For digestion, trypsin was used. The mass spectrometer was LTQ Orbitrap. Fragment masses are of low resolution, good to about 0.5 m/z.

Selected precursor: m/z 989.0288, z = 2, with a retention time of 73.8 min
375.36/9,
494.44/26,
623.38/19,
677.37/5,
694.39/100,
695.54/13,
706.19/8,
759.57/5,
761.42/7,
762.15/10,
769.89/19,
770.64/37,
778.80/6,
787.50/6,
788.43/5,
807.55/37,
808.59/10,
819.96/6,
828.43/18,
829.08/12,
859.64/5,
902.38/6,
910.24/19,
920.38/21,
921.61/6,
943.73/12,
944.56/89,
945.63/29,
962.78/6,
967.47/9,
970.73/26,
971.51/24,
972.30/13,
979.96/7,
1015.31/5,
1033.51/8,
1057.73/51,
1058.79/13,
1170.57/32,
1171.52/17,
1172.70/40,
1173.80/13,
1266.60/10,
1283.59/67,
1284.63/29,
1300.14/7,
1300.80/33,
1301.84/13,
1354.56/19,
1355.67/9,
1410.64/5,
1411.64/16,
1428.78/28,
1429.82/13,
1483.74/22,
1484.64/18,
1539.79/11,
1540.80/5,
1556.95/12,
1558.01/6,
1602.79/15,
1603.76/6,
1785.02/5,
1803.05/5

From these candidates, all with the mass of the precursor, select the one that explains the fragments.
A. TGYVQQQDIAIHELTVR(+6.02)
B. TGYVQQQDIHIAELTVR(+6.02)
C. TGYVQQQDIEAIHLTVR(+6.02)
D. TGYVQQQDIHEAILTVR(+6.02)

B, i.e. TGYVQQQDIHIAELTVR(+6.02). Matched fragment ions of the b and y series: 16 for A, 20 for B, 14 for C and 16 for D.

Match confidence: 0.99
Fragment matches:
- y4, 494.44
- y5, 623.38
- y6, 694.39
- y6 isotope, 695.54
- y13-H2O^2, 769.89
- y13^2, 778.80
- b7-H2O, 787.50
- y7, 807.55
- y7 isotope, 808.59
- y14^2, 828.43
- b8-H2O, 902.38
- y15^2, 910.24
- b8, 920.38
- y8, 944.56
- y8 isotope, 945.63
- precursor-H2O^2, 979.96
- b9, 1033.51
- y9, 1057.73
- y9 isotope, 1058.79
- b10, 1170.57
- b10 isotope, 1171.52
- y10, 1172.70
- y10 isotope, 1173.80
- b11-NH3, 1266.60
- b11, 1283.59
- b11 isotope, 1284.63
- y11, 1300.80
- y11 isotope, 1301.84
- b12, 1354.56
- b12 isotope, 1355.67
- y12, 1428.78
- y12 isotope, 1429.82
- b13, 1483.74
- b13 isotope, 1484.64
- y13-NH3, 1539.79
- y13-NH3 isotope, 1540.80
- y13, 1556.95
- y13 isotope, 1558.01